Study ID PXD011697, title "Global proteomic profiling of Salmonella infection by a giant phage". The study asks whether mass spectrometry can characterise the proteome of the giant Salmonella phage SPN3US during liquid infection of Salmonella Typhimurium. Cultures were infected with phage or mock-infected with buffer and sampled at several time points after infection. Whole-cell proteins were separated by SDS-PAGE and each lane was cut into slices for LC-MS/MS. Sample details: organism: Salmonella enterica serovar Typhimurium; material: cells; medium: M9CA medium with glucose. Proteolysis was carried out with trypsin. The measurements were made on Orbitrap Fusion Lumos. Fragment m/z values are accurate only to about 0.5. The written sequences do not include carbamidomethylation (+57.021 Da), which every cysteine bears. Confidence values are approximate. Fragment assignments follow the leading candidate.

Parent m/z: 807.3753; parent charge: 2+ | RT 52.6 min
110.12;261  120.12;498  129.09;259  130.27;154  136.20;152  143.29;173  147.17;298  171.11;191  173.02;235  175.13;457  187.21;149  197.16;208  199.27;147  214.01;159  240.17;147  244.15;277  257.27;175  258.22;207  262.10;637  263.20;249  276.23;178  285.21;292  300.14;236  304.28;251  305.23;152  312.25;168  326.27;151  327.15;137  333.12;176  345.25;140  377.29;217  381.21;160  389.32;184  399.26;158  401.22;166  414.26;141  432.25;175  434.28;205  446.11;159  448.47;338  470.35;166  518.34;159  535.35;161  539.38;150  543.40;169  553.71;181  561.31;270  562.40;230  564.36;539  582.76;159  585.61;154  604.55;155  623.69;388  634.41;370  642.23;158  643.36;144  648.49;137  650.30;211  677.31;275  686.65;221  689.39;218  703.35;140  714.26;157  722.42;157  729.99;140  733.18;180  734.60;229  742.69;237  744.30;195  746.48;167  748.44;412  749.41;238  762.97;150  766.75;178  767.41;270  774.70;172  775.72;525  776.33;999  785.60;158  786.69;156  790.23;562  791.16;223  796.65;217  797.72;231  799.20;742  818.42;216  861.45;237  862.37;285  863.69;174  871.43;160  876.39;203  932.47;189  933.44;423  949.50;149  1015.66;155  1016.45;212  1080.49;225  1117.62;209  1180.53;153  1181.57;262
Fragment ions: immonium F 120.12, y1 147.17, b3-H2O 244.15, y2-H2O 258.22, b3 262.10, y2 276.23, y3 377.29, b5 434.28, y4 448.47, b6 535.35, y6 634.41, y7 748.44, y7 13C 749.41, y8 861.45, y9 932.47, y11 1180.53
Hits:
1. GGFATTM[+15.9949]ALNADATEK (prob. 99%)
Calculated monoisotopic mass: 1612.7403 Da
Explained intensity: 20%
Observed mass: 1612.736 Da
Termini: one end was not made by the enzyme
Residues the ladder does not order: G1-F3, A4-T5, A11-D12